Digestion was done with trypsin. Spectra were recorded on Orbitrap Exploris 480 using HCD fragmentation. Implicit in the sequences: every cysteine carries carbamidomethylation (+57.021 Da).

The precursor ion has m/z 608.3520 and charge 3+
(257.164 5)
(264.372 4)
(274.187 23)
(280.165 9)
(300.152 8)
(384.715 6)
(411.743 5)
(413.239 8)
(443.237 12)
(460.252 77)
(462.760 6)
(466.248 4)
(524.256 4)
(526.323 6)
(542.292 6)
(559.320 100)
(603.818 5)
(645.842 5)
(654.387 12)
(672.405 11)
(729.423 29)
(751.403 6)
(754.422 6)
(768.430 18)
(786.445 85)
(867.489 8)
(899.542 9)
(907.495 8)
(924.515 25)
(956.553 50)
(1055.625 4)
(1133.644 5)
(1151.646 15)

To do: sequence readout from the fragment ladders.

Precursor m/z 608.3520 at 3+ works out to 1822.034 Da neutral mass.

y series, C-terminal residue first, counted from water plus a proton (19.018):
y2 274.187: +255.169 = possibly R + V (order not shown)
y(n) 460.252: +186.065 = possibly W, or A + D, or E + G (order not shown)
y(n) 559.320: +99.068 = V
y(n) 672.405: +113.085 = L/I
y(n) 729.423: +57.018 = G
y(n) 786.445: +57.022 = G
y(n) 899.542: +113.097 = L/I
y(n) 956.553: +57.011 = G
y(n) 1055.625: +99.072 = V
MH+ minus the last y ion: 767.42 = residues not identified by this step

Take a proton (1.007) as the start and read the b series from the N-terminus:
b(n) 300.152: +299.145 = possibly L/I + W (order not shown)
b(n) 413.239: +113.087 = L/I
b(n) 526.323: +113.084 = L/I
b(n) 654.387: +128.064 = Q
b(n) 768.430: +114.043 = N
b(n) 867.489: +99.059 = V
b(n) 924.515: +57.026 = G
b(n) 1151.646: +227.131 = possibly A + R, or L/I + N, or Q + V (order not shown)

Reading, N- to C-terminus: [gap 299.145]LLQNVGLGGLV[gap 186.065][gap 255.169] (unresolved stretches are given as masses). L stands for leucine or isoleucine, which have the same mass.

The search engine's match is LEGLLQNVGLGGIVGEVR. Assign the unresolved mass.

Gap 299.145 -> LEG (299.148)
Gap 186.065 -> GE (186.064)
Gap 255.169 -> VR (255.170)
Its calculated mass is 1822.031 Da, and the precursor gives 1822.034.

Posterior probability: 99%
Peak assignments:
| m/z | ion |
|---|---|
| 257.164 | y2-NH3+ |
| 274.187 | y2+ |
| 280.165 | y5++ |
| 300.152 | b3+ |
| 384.715 | y8-H2O++ |
| 413.239 | b4+ |
| 460.252 | y4+ |
| 526.323 | b5+ |
| 542.292 | y5-NH3+ |
| 559.320 | y5+ |
| 654.387 | b6+ |
| 672.405 | y6+ |
| 729.423 | y7+ |
| 751.403 | b7-NH3+ |
| 768.430 | b7+ |
| 786.445 | y8+ |
| 867.489 | b8+ |
| 899.542 | y9+ |
| 907.495 | b9-NH3+ |
| 924.515 | b9+ |
| 956.553 | y10+ |
| 1055.625 | y11+ |
| 1133.644 | b12-H2O+ |
| 1151.646 | b12+ |